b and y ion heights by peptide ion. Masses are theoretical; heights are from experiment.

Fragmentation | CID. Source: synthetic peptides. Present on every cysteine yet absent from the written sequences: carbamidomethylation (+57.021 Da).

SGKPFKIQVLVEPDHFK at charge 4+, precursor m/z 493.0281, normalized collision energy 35
145.0608   1 (b2+)
147.1128   1 (y1+)
185.6079   4 (b4++)
215.1115   1 (y5+++)
216.1237   5 (y3++)
253.4902   1 (b7+++)
258.1257   1 (y6+++)
259.1421   1 (b5++)
273.1557   7 (b3+)
291.1485   2 (y7+++)
294.1812   7 (y2+)
296.1764   1 (b8+++)
322.1635   80 (y5++)
323.1896   5 (b6++)
329.1992   1 (b9+++)
379.7316   4 (b7++)
386.6848   3 (y6++)
399.9167   10 (b11+++)
404.5522   6 (y10+++)
431.2401   14 (y3+)
436.2191   6 (y7++)
442.2468   7 (y11+++)
443.7609   3 (b8++)
513.6241   2 (b14+++)
517.2769   7 (b5+)
542.2953   4 (y9++)
546.2671   12 (y4+)
559.3104   12 (b15+++)
599.3713   65 (b11++)
606.3246   4 (y10++)
608.3332   10 (b16+++)
609.0172   9 (y15+++)
628.0244   3 (y16+++)
643.3198   100 (y5+)
645.3719   16 (b6+)
662.8666   2 (y11++)
663.8926   26 (b12++)
712.4190   1 (b13++)
726.9141   3 (y12++)
758.4559   5 (b7+)
769.9325   8 (b14++)
772.3624   13 (y6+)
800.4483   3 (y13++)
838.4620   1 (b15++)
848.9747   1 (y14++)
871.4308   11 (y7+)
886.5145   2 (b8+)
941.5329   1 (y16++)
984.5149   2 (y8+)
985.5829   4 (b9+)
1083.5834   1 (y9+)
1098.6670   1 (b10+)
1197.7354   1 (b11+)
1211.6418   1 (y10+)

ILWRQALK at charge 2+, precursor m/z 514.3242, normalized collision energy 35
147.1128   5 (y1+)
227.1754   9 (b2+)
260.1969   9 (y2+)
285.1815   1 (b4++)
308.2005   1 (y5++)
331.2340   4 (y3+)
349.2108   1 (b5++)
384.7294   10 (b6++)
401.2401   38 (y6++)
413.2547   2 (b3+)
441.2714   4 (b7++)
457.7822   38 (y7++)
459.2926   7 (y4+)
569.3558   8 (b4+)
615.3937   11 (y5+)
697.4144   7 (b5+)
768.4515   49 (b6+)
801.4730   67 (y6+)
881.5356   100 (b7+)
914.5571   6 (y7+)

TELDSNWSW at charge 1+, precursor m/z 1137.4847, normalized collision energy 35
344.1816   2 (b3+)
459.2086   5 (b4+)
478.2085   3 (y3+)
546.2406   6 (b5+)
592.2514   5 (y4+)
660.2835   15 (b6+)
679.2834   9 (y5+)
794.3104   8 (y6+)
846.3629   100 (b7+)
907.3945   33 (y7+)
933.3948   66 (b8+)
1036.4370   1 (y8+)

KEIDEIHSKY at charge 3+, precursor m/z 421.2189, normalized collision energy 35
129.5760   17 (b2++)
155.5917   1 (y2++)
182.0812   21 (y1+)
186.1181   1 (b3++)
199.1077   1 (y3++)
243.6316   3 (b4++)
267.6372   67 (y4++)
308.1529   1 (b5++)
310.1761   7 (y2+)
364.6949   1 (b6++)
371.2289   15 (b3+)
397.2082   42 (y3+)
433.2243   10 (b7++)
446.2140   9 (y7++)
476.7404   6 (b8++)
486.2558   23 (b4+)
502.7560   68 (y8++)
534.2671   50 (y4+)
567.2773   100 (y9++)
615.2985   43 (b5+)
647.3511   5 (y5+)
728.3825   13 (b6+)
776.3937   4 (y6+)
865.4414   1 (b7+)
891.4207   9 (y7+)
952.4734   3 (b8+)
1004.5048   1 (y8+)

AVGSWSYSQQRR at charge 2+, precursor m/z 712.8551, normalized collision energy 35
228.1343   9 (b3+)
315.1663   19 (b4+)
331.2201   16 (y2+)
419.2199   18 (y6++)
459.2786   5 (y3+)
462.7359   24 (y7++)
501.2456   10 (b5+)
555.7756   38 (y8++)
587.3372   12 (y4+)
588.2776   12 (b6+)
599.2916   24 (y9++)
625.7993   16 (b11++)
627.8024   96 (y10++)
674.3693   35 (y5+)
677.3365   41 (y11++)
751.3409   8 (b7+)
837.4326   21 (y6+)
838.3730   10 (b8+)
924.4646   18 (y7+)
966.4316   9 (b9+)
1094.4901   52 (b10+)
1110.5439   7 (y8+)
1197.5759   6 (y9+)
1250.5913   100 (b11+)
1254.5974   1 (y10+)

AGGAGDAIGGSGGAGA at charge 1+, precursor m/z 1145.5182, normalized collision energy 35
419.1885   1 (y6+)
429.1729   5 (b6+)
476.2100   2 (y7+)
500.2100   4 (b7+)
533.2314   52 (y8+)
613.2940   25 (b8+)
646.3155   36 (y9+)
670.3155   10 (b9+)
717.3526   25 (y10+)
727.3369   9 (b10+)
814.3690   23 (b11+)
832.3795   3 (y11+)
871.3904   17 (b12+)
889.4010   27 (y12+)
928.4119   21 (b13+)
960.4381   7 (y13+)
999.4490   100 (b14+)
1017.4596   30 (y14+)
1056.4705   43 (b15+)
1074.4811   8 (y15+)

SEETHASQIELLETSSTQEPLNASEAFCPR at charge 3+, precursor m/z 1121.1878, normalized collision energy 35
371.6537   1 (b7++)
390.1789   1 (y6++)
432.2024   30 (y3+)
433.6949   6 (y7++)
447.1722   2 (b4+)
469.2134   3 (y8++)
492.2251   2 (b9++)
526.2349   2 (y9++)
579.2708   13 (y4+)
584.2311   2 (b5+)
613.2884   5 (b11++)
631.3033   18 (y11++)
650.3079   18 (y5+)
655.2682   5 (b6+)
669.8304   4 (b12++)
695.8246   4 (y12++)
734.3517   8 (b13++)
742.3002   4 (b7+)
779.3505   18 (y6+)
784.8755   1 (b14++)
810.3777   6 (y14++)
828.3916   7 (b15++)
853.8938   11 (y15++)
866.3825   25 (y7+)
870.3588   6 (b8+)
922.4315   8 (b17++)
937.4196   20 (y8+)
983.4429   18 (b9+)
986.4607   29 (b18++)
1050.9821   100 (b19++)
1051.4625   100 (y9+)
1068.9969   6 (y19++)
1099.5084   27 (b20++)
1112.4855   55 (b10+)
1125.5389   1 (y20++)
1156.0504   5 (b21++)
1164.5466   6 (y10+)
1213.0719   5 (b22++)
1225.5696   18 (b11+)
1246.6023   2 (y22++)
1248.5905   20 (b23++)
1261.5994   86 (y11+)
1310.6316   7 (y23++)
1338.6536   22 (b12+)
1389.6661   2 (y25++)
1390.6420   26 (y12+)
1465.6805   58 (b27++)
1467.6962   12 (b13+)
1508.7195   15 (y27++)
1518.7006   9 (y13+)
1545.6958   40 (b28++)
1568.7439   7 (b14+)
1594.2223   2 (b29++)
1619.7483   6 (y14+)
1637.7621   2 (y29++)
1655.7759   10 (b15+)
1706.7803   5 (y15+)
1742.8079   1 (b16+)
1793.8123   1 (y16+)
1843.8556   3 (b17+)
1894.8600   5 (y17+)
1971.9142   3 (b18+)

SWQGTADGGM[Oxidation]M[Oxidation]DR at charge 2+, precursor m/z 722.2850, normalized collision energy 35
274.1186   10 (b2+)
290.1459   2 (y2+)
402.1772   8 (b3+)
407.1469   1 (y7++)
437.1813   4 (y3+)
442.6655   1 (y8++)
459.1987   4 (b4+)
493.1893   1 (y9++)
560.2463   7 (b5+)
584.2167   3 (y4+)
585.7293   58 (y11++)
631.2834   16 (b6+)
641.2382   15 (y5+)
678.7690   3 (y12++)
698.2596   26 (y6+)
746.3104   7 (b7+)
803.3318   4 (b8+)
813.2866   100 (y7+)
860.3533   1 (b9+)
884.3237   47 (y8+)
985.3713   14 (y9+)
1007.3887   2 (b10+)
1042.3928   65 (y10+)
1154.4241   3 (b11+)
1170.4514   8 (y11+)
1269.4510   3 (b12+)
1356.5308   1 (y12+)

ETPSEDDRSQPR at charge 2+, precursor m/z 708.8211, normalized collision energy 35
231.0975   1 (b2+)
272.1717   12 (y2+)
328.1503   1 (b3+)
379.6988   50 (y6++)
400.2303   4 (y3+)
415.1823   1 (b4+)
437.2123   18 (y7++)
487.2623   16 (y4+)
501.7336   2 (y8++)
509.2096   1 (b9++)
544.2249   19 (b5+)
545.2496   8 (y9++)
573.2389   1 (b10++)
593.7760   43 (y10++)
621.7653   1 (b11++)
643.3634   37 (y5+)
644.2998   100 (y11++)
659.2519   4 (b6+)
758.3904   19 (y6+)
774.2788   6 (b7+)
873.4173   3 (y7+)
930.3799   3 (b8+)
1002.4599   1 (y8+)
1017.4120   2 (b9+)
1145.4706   7 (b10+)
1186.5447   1 (y10+)
1242.5233   5 (b11+)

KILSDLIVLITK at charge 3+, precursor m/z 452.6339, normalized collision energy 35
147.1128   1 (y1+)
181.1259   1 (y3++)
237.6679   4 (y4++)
242.1863   1 (b2+)
248.1605   6 (y2+)
279.1683   1 (b5++)
287.2021   28 (y5++)
335.7103   9 (b6++)
343.7442   20 (y6++)
355.2704   2 (b3+)
361.2445   28 (y3+)
392.2524   31 (b7++)
400.2862   3 (y7++)
441.7866   30 (b8++)
442.3024   30 (b4+)
474.3286   34 (y4+)
498.3286   17 (b9++)
557.3293   17 (b5+)
573.3970   100 (y5+)
605.3945   4 (b11++)
614.3998   1 (y11++)
670.4134   76 (b6+)
686.4811   18 (y6+)
783.4974   22 (b7+)
799.5651   1 (y7+)
882.5659   7 (b8+)
995.6500   1 (b9+)
1001.6241   1 (y9+)
1108.7340   1 (b10+)

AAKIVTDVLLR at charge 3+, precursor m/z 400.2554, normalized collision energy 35
143.0815   9 (b2+)
144.6051   1 (y2++)
175.1190   42 (y1+)
192.6339   1 (b4++)
201.1472   14 (y3++)
242.1681   3 (b5++)
250.6814   35 (y4++)
271.1765   10 (b3+)
288.2030   100 (y2+)
292.6920   28 (b6++)
308.1949   20 (y5++)
350.2054   39 (b7++)
358.7187   30 (y6++)
384.2605   14 (b4+)
401.2871   3 (y3+)
408.2529   1 (y7++)
456.2816   22 (b9++)
483.3289   24 (b5+)
500.3555   38 (y4+)
512.8237   4 (b10++)
528.8424   65 (y9++)
564.3610   12 (y10++)
584.3766   19 (b6+)
615.3824   29 (y5+)
699.4036   64 (b7+)
716.4301   3 (y6+)
798.4720   29 (b8+)
815.4985   1 (y7+)
911.5560   2 (b9+)
928.5826   1 (y8+)